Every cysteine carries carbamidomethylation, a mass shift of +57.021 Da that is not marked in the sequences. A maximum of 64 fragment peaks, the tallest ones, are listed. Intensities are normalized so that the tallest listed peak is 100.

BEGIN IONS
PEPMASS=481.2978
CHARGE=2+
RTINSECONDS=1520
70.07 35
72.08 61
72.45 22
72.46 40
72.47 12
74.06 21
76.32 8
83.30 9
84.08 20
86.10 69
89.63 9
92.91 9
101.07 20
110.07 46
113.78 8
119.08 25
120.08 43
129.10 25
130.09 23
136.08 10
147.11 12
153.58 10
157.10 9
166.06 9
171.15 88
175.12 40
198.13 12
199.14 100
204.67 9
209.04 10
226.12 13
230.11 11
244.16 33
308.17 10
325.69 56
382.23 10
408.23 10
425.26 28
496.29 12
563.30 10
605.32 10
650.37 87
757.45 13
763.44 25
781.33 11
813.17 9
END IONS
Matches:
  VVLPQHLR (probable)
Calculated monoisotopic mass: 960.5869 Da
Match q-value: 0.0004
Precursor neutral mass: 960.581 Da
Fragment assignments:
70.07,immonium P
72.08,immonium V
86.10,immonium L/I
101.07,immonium Q
110.07,immonium H
171.15,a2
175.12,y1
199.14,b2
226.12,internal PQ
325.69,y5++
382.23,y6++
408.23,y3-NH3
425.26,y3
650.37,y5
763.44,y6

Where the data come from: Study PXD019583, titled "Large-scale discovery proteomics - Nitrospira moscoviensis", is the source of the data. This sample is of Nitrospira moscoviensis origin. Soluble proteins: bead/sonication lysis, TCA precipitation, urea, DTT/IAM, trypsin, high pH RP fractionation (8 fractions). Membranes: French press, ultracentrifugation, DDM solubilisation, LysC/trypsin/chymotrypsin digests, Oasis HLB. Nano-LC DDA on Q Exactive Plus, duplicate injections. The sample: run type: fraction series; strain: M-1; genome: NZ_CP011801.1; material: cells; medium: NOB mineral salts medium with nitrite; setting: membrane bioreactor, steady state; extract: soluble protein fraction, high pH reversed-phase fractionated; fraction: high pH fraction 6. Proteolysis was carried out with trypsin.